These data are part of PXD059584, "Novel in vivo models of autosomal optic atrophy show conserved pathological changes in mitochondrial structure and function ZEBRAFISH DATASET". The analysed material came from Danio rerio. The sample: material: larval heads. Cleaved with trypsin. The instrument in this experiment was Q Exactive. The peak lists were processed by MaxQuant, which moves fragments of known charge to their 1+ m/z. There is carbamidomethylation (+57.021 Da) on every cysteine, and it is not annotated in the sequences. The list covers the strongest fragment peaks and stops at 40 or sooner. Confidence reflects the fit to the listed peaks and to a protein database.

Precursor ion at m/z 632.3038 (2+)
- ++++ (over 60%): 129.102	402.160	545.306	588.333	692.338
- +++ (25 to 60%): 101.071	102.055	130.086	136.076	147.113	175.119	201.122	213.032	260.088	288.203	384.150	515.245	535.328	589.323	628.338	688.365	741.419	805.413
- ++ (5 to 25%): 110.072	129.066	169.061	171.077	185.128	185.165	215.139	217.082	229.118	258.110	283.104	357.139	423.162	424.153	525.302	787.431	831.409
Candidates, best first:
1) EGNGTIM[+15.9949]GAELR [0.90]
Formula: C50H86N16O20S
Monoisotopic mass: 1262.5925 Da
Error: +0.4 ppm
Share of listed intensity explained: 29%
Bond coverage: 5 of 11
From protein: Myosin light chain 3, skeletal muscle isoform-like (LOC141385692, A0AC58JMT9)
Position in protein: 151-162
Neutral mass: 1262.593 Da
Interpreted peaks:
692.338 → y6
545.306 → y5
805.413 → y7
628.338 → y6-CH4SO
288.203 → y2
175.119 → y1
102.055 → a1
741.419 → y7-CH4SO
283.104 → b3-H2O
169.061 → b2-H2O
258.110 → internal GAE